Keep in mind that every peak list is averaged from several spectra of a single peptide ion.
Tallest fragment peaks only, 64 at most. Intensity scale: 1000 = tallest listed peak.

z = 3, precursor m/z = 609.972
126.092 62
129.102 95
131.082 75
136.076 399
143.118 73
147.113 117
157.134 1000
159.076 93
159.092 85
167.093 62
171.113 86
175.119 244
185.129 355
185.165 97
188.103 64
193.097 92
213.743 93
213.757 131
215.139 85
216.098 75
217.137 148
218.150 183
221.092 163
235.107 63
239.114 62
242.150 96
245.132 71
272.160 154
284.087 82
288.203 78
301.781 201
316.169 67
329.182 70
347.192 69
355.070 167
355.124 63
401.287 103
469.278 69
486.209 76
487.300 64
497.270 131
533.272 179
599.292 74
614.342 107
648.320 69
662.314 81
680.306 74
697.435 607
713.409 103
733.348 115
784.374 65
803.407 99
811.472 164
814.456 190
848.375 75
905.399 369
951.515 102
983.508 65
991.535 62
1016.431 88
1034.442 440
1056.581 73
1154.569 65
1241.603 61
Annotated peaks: y1 = 175.119; y2 = 288.203; y3 = 401.287; y8 = 983.508; y10 = 1154.569; y11 = 1241.603; b2 = 159.076; b3 = 272.160; a2 = 131.082
Sequences that fit:
1. SAIVN[Deamidated]TSGNGDC[Carbamidomethyl]HIILR (fair, 75%)
2. SAIVNTSGN[Deamidated]GDC[Carbamidomethyl]HIILR (speculative, 10%)
The doubt is over which residue is modified.
Protein match: Phospho-2-dehydro-3-deoxyheptonate aldolase, Phe-sensitive (aroG, P0AB91)

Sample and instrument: This one is from Escherichia coli. These are HCD spectra.